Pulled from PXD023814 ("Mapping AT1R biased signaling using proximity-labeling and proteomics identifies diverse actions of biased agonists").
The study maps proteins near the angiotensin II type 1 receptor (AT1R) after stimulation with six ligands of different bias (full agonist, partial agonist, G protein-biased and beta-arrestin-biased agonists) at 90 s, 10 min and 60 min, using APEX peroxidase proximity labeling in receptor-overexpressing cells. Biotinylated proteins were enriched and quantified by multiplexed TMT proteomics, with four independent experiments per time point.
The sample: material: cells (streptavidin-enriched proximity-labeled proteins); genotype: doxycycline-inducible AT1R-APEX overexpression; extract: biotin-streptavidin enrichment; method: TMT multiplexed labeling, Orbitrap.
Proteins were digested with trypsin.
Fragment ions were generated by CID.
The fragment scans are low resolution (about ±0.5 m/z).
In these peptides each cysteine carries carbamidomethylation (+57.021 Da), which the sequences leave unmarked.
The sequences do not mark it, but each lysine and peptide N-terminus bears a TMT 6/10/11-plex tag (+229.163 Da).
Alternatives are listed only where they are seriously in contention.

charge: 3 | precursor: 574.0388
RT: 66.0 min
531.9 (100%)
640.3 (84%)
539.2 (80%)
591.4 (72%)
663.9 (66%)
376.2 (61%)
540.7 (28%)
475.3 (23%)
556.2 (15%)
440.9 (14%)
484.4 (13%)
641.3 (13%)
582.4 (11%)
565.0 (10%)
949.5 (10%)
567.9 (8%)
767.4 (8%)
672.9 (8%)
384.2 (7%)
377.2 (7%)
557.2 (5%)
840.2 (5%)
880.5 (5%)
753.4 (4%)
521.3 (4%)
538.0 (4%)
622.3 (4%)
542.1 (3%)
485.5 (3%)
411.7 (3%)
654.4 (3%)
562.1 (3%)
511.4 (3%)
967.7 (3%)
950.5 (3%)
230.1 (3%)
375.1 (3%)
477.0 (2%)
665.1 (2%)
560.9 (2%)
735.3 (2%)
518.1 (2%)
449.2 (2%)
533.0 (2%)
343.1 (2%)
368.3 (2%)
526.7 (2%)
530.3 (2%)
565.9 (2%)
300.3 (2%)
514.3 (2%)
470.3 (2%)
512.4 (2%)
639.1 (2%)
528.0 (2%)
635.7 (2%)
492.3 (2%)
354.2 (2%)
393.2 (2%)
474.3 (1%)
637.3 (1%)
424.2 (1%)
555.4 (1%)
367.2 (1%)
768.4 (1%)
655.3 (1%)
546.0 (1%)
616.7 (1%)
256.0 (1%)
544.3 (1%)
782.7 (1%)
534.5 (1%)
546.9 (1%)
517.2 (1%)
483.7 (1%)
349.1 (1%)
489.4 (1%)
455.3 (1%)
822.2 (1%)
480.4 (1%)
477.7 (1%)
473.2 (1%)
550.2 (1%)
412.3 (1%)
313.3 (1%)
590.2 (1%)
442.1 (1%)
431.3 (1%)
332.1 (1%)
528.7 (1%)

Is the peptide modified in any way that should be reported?
Nope.

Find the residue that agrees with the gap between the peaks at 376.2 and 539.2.
The distance between the peaks is 163.0, which fits the residue mass of tyrosine (Y), 163.1.

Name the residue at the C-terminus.
K (lysine).

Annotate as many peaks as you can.
* 376.2 = y(1)
* 539.2 = y(2)
* 640.3 = y(3)
* 753.4 = y(4)
* 654.4 = b(4)
* 767.4 = b(5)
* 384.2 = b(5)(2+)
* 880.5 = b(6)
* 440.9 = b(6)(2+)
* 967.7 = b(7)
* 484.4 = b(7)(2+)
* 540.7 = b(8)(2+)
* 591.4 = b(9)(2+)
* 672.9 = b(10)(2+)
* 521.3 = y(2)-18
* 622.3 = y(3)-18
* 735.3 = y(4)-18
* 411.7 = y(5)-18(2+)
* 375.1 = b(5)-18(2+)
* 949.5 = b(7)-18
* 475.3 = b(7)-18(2+)
* 531.9 = b(8)-18(2+)
* 582.4 = b(9)-18(2+)
* 663.9 = b(10)-18(2+)
* 567.9 = parent-18(3+)
* 641.3 = y(3)+i
* 655.3 = b(4)+i
* 768.4 = b(5)+i
* 950.5 = b(7)-18+i

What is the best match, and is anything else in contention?
IPTIILSITYK
Assignment confidence: very high
Could also be: none in contention

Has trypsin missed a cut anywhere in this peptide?
Zero missed sites.

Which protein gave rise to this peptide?
Ankyrin repeat and SAM domain-containing protein 1A (ANKS1A, Q92625), residues 978 to 988.

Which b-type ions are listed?
b4, b5, b6, b7, b8, b9 and b10.

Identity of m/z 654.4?
The peak at m/z 654.4 belongs to b(4), i.e. the first 4 residues (IPTI), charge 1+.